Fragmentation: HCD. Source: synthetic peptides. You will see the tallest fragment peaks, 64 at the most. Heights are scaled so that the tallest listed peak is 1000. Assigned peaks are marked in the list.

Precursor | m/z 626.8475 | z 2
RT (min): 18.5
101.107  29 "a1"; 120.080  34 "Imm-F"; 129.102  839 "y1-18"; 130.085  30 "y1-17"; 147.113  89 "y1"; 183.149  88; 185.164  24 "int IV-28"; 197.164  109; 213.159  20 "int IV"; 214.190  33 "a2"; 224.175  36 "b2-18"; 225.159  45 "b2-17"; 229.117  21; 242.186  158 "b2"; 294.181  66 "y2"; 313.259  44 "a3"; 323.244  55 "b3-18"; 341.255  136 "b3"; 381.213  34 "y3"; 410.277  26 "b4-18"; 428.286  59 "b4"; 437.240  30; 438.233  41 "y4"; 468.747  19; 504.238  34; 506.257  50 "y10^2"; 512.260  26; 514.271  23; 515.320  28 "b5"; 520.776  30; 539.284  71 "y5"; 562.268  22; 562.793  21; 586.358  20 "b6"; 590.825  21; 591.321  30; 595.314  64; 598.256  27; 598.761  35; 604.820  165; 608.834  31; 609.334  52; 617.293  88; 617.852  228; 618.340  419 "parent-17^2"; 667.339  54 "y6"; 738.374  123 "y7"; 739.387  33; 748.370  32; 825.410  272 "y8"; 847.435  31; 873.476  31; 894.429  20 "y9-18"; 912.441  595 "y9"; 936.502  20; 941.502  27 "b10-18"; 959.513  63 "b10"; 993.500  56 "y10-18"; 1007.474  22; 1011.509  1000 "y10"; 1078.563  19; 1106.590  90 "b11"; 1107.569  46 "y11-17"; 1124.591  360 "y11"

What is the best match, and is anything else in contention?
  KIVSSAQTGSFK (almost certain)

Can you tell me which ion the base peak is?
The m/z 1011.509 peak is y10, meaning the last 10 residues (VSSAQTGSFK), charge 1+.